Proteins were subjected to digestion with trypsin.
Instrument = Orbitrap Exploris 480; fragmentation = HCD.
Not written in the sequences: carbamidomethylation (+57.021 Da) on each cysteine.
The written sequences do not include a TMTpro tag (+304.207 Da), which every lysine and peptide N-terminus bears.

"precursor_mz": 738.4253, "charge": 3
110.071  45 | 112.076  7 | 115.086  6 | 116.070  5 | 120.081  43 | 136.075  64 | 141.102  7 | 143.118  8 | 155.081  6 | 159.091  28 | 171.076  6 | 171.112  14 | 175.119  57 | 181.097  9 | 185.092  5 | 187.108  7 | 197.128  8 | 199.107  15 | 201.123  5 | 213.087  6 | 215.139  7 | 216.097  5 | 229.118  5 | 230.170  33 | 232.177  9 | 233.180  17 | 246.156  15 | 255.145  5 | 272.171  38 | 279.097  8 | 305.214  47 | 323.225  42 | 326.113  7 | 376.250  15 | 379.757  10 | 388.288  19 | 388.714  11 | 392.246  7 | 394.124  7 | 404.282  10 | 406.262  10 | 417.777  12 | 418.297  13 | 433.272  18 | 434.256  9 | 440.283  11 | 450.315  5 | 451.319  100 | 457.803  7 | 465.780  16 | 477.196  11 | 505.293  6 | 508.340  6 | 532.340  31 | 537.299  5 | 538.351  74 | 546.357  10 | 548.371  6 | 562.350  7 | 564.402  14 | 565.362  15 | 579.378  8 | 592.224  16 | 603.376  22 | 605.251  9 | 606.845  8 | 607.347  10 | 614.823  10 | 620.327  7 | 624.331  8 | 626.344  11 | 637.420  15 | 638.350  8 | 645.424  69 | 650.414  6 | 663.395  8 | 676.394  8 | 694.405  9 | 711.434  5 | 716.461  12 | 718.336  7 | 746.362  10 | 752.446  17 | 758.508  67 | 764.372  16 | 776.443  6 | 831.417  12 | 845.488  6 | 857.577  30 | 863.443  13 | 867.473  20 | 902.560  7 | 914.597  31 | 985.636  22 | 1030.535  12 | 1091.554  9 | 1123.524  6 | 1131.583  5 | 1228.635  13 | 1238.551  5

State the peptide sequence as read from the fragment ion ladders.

Precursor m/z 738.4253, charge 3+, neutral mass 2212.254 Da.

Start at 19.018 (water plus a proton) and follow the y series from the C-terminus:
y1 451.319: +432.301 = K(+304.21)
y2 538.351: +87.032 = S
y3 637.420: +99.069 = V
y4 752.446: +115.026 = D
y5 867.473: +115.027 = D
y6 1030.535: +163.062 = Y
y7 1131.583: +101.048 = T
y8 1228.635: +97.052 = P
What remains between the final y ion and the whole peptide (MH+)? 984.63 = an unread stretch

b series from the N-terminal end, starting value H+ (1.007):
b1 433.272: +432.265 = Q with the terminal +304.21
b2 532.340: +99.068 = V
b3 645.424: +113.084 = L/I
b4 758.508: +113.084 = L/I
b5 857.577: +99.069 = V
b6 914.597: +57.020 = G
b7 985.636: +71.039 = A

The spectrum matches QVLLVGAPTYDDVSK, whose calculated mass is 2212.260 Da. These steps cannot tell L from I.

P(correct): 0.99
Assigned peaks:
451.319	y1 +K
538.351	y2 +S
637.420	y3 +V
752.446	y4 +D
867.473	y5 +D
1030.535	y6 +Y
1131.583	y7 +T
1228.635	y8 +P
614.823	y8(2+)
433.272	b1 +Q
532.340	b2 +V
645.424	b3 +L
758.508	b4 +L
857.577	b5 +V
914.597	b6 +G
985.636	b7 +A
394.124	internal-YDD
477.196	internal-PTYD
592.224	internal-PTYDD
136.075	Imm-Y
305.214	whole tag